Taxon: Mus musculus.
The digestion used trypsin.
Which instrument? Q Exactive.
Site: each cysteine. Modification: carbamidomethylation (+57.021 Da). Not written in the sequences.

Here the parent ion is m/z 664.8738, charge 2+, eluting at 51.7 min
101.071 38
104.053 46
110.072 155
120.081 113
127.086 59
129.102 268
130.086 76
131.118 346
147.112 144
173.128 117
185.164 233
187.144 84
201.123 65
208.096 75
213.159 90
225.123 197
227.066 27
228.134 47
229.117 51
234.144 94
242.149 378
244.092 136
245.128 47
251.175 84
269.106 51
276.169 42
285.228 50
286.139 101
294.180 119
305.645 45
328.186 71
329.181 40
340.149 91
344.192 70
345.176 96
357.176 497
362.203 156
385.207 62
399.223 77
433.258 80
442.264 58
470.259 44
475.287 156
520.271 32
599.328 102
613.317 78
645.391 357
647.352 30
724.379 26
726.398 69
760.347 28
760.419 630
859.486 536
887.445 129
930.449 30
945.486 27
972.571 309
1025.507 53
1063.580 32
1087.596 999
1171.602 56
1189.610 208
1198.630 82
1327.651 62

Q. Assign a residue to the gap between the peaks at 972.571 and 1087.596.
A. The peaks are 115.025 apart, matching aspartate (D) with residue mass 115.027.

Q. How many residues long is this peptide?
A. Length: 11 residues.

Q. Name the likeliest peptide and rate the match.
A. LQDLVDK[Acetyl]LQSK
Assignment confidence: 99%

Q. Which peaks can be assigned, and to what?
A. y1 (147.112), y2 (234.144), y3 (362.203), y4 (475.287), y5 (645.391), y6 (760.419), y7 (859.486), y8 (972.571), y9 (1087.596), b2 (242.149), b3 (357.176), b4 (470.259), y1-H2O (129.102), y1-NH3 (130.086), y3-H2O (344.192), y3-NH3 (345.176), y10-NH3 (1198.630), y10-H2O 2+ (599.328), b2-NH3 (225.123), b3-NH3 (340.149), a3 (329.181), a4 (442.264), int(LV-CO) (185.164), int(DL-CO) (201.123), int(LV) (213.159), int(DL) (229.117), int(QD) (244.092), int(DK[Acetyl]) (286.139), int(DLV) (328.186), int(VDK[Acetyl]) (385.207), int(DK[Acetyl]L) (399.223), Imm-Q (101.071)